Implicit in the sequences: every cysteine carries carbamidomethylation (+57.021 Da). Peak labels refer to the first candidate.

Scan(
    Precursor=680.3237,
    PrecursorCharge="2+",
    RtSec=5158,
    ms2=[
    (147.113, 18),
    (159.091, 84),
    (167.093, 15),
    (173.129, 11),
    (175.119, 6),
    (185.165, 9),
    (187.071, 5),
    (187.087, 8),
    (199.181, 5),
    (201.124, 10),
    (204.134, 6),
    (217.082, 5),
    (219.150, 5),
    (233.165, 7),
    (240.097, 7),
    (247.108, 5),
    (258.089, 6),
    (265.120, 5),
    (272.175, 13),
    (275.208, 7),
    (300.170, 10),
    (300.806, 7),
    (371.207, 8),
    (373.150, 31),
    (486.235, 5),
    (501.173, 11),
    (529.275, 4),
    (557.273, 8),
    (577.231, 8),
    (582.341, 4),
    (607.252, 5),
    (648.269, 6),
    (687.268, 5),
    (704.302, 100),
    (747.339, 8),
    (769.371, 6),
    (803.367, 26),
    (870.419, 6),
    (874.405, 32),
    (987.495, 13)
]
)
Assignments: y1 (147.113); immonium W (159.091); b2 (187.071); y2 (204.134); int. PC (258.089); int. WL-CO (272.175); int. WL (300.170); int. WLA (371.207); b3 (373.150); b4 (486.235); int. PCQD (501.173); a5 (529.275); b5 (557.273); y5 (607.252); y6-NH3 (687.268); y6 (704.302); y7 (803.367); y8 (874.405); y9 (987.495)
First choice: GEWLAVPCQDGK - 99%
Modified residues: only the fixed ones; Calculated monoisotopic mass: 1358.6289 Da; Matched intensity: 72%; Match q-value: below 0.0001; Order not fixed by the main ion series: G1-E2, C8-D10

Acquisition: The sample was taken from Rattus norvegicus. Experimental condition: strain: Sprague-Dawley; material: liver; treatment: none (standard diet alone); dose: 0 mg/kg body weight; medium: standard diet; time: 12 weeks. Proteins were subjected to digestion with trypsin. Mass spectrometer Q Exactive, fragmentation HCD.